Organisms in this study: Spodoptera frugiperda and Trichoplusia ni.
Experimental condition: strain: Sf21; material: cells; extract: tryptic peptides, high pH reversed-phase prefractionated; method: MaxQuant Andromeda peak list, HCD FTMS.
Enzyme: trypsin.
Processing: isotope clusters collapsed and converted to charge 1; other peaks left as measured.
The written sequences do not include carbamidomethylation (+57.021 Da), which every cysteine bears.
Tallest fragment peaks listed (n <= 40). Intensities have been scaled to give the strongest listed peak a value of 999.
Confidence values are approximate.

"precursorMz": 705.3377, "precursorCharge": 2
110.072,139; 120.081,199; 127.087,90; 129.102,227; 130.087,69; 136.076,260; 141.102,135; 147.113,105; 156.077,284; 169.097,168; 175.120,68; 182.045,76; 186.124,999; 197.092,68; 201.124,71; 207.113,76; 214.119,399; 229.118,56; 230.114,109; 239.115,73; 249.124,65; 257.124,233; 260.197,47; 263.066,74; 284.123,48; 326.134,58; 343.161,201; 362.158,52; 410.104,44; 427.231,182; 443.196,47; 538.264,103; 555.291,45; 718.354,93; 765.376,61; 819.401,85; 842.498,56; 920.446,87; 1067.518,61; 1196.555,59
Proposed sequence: NVEFTTYQGLTH - 0.99
Modified residues: none; Theoretical neutral mass: 1408.6623 Da; Share of listed intensity explained: 71%; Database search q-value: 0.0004; Protein: palmitoyl-protein hydrolase (LOC118272632, A0A2H1X153); Protein positions: 187-198; Taxon: Spodoptera frugiperda; Observed mass: 1408.661 Da; Termini: one end was not made by the enzyme
Peaks accounted for: {"110.072": "imm. H", "120.081": "imm. F", "136.076": "imm. Y", "156.077": "y1", "186.124": "a2", "197.092": "b2-NH3", "201.124": "VE-CO internal", "214.119": "b2", "229.118": "VE internal", "239.115": "y2-H2O", "249.124": "FT internal", "257.124": "y2", "326.134": "b3-NH3", "343.161": "b3", "427.231": "y4", "538.264": "y5-NH3", "555.291": "y5", "718.354": "y6", "819.401": "y7", "920.446": "y8", "1067.518": "y9", "1196.555": "y10"}